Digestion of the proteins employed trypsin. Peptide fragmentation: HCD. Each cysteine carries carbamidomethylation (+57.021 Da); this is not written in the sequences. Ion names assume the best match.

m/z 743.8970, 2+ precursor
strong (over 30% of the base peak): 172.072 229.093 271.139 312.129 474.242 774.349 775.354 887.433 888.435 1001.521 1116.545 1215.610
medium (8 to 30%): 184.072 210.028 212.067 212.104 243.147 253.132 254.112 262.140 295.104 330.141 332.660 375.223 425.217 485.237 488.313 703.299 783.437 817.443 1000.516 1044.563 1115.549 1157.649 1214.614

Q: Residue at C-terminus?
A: Lysine (K)

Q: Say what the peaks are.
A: {"b2-NH3": 212.067, "b2": 229.093, "y2": 262.140, "b3-H2O": 312.129, "b3": 330.141, "y3": 375.223, "b4-H2O": 425.217, "y4": 488.313, "y7": 817.443, "y9": 1044.563, "y10": 1157.649}

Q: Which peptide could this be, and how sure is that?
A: NNTININNTIIDK
Assignment confidence: 0.99
Other candidates: nothing close
Another precursor seems to contribute: NGVVDIIANDQGNR, charge 2, m/z 742.88; its peaks: b2 172.072, b3 271.139, y4 474.242, b5 485.237, y7 774.349, y8 887.433, y9 1000.516, y10 1115.549, y11 1214.614